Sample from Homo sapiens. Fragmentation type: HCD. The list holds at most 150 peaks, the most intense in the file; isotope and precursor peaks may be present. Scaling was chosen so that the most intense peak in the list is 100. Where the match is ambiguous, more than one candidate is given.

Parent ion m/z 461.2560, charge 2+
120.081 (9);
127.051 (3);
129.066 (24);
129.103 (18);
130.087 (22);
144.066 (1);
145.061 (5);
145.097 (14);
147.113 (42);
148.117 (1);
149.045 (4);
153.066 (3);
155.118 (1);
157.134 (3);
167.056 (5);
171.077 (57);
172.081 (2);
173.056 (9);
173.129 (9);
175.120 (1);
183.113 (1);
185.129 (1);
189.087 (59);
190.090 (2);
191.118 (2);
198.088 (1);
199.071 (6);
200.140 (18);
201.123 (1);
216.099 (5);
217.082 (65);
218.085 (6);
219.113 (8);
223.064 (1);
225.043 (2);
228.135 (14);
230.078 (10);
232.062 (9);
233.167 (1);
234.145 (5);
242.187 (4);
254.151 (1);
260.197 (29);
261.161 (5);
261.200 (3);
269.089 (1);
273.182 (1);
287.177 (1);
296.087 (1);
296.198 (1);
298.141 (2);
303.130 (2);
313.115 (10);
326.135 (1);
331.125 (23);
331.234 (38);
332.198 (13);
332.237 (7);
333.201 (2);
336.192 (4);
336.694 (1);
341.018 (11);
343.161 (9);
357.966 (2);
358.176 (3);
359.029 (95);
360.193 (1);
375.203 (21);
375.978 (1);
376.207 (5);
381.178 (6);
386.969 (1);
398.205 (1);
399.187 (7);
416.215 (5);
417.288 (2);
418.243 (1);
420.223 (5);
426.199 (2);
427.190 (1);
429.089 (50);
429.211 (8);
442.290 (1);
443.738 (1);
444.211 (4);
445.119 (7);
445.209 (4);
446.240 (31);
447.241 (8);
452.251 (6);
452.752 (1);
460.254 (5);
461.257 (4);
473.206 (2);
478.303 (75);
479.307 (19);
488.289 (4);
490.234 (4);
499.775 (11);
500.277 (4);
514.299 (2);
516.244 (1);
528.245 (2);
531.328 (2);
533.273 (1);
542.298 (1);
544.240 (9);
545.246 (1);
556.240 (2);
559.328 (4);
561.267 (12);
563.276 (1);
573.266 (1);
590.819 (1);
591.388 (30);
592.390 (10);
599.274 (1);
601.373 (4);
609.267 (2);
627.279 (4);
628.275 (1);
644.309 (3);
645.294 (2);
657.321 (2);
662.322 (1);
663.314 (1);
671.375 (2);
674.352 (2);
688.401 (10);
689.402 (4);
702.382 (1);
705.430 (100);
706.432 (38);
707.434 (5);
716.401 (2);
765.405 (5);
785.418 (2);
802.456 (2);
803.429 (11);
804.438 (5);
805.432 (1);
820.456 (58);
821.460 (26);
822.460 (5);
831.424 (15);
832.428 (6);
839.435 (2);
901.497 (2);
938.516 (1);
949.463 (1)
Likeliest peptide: TDNIFAIK 0.99
Modifications: none
Matched intensity: 64%
Bond coverage: 7 of 7
Source protein: Meiotic nuclear division protein 1 homolog (MND1, Q9BWT6)
Species: Homo sapiens
Observed mass: 920.497 Da
Peaks accounted for: imm(F) = 120.08 | y1-H2O = 129.10 | y1-NH3 = 130.09 | y1 = 147.11 | y1 13C = 148.12 | AI-CO internal = 157.13 | AI internal = 185.13 | a2 = 189.09 | a2 13C = 190.09 | FA-CO internal = 191.12 | b2-H2O = 199.07 | NI-CO internal = 200.14 | b2 = 217.08 | b2 13C = 218.09 | FA internal = 219.11 | NI internal = 228.14 | DN internal = 230.08 | IF-CO internal = 233.17 | y2-H2O = 242.19 | y2 = 260.20 | IF internal = 261.16 | y2 13C = 261.20 | y5^2 = 296.20 | a3 = 303.13 | b3-H2O = 313.12 | b3 = 331.13 | y3 = 331.23 | IFA internal = 332.20 | y3 13C = 332.24 | IFA internal 13C = 333.20 | DNI internal = 343.16 | NIF internal = 375.20 | NIF internal 13C = 376.21 | a4 = 416.22 | b4-H2O = 426.20 | b4 = 444.21 | NIFA internal = 446.24 | NIFA internal 13C = 447.24 | parent-H2O^2 = 452.25 | parent-H2O^2 13C = 452.75 | parent^2 = 461.26 | y4 = 478.30 | y4 13C = 479.31 | b5-H2O = 573.27 | y5 = 591.39 | y5 13C = 592.39 | b6-H2O = 644.31 | b6-NH3 = 645.29 | b6 = 662.32 | y6-NH3 = 688.40 | y6-NH3 13C = 689.40 | y6 = 705.43 | y6 13C = 706.43 | y6 13C2 = 707.43 | y7-NH3 = 803.43 | y7-NH3 13C = 804.44 | y7 = 820.46 | y7 13C = 821.46 | y7 13C2 = 822.46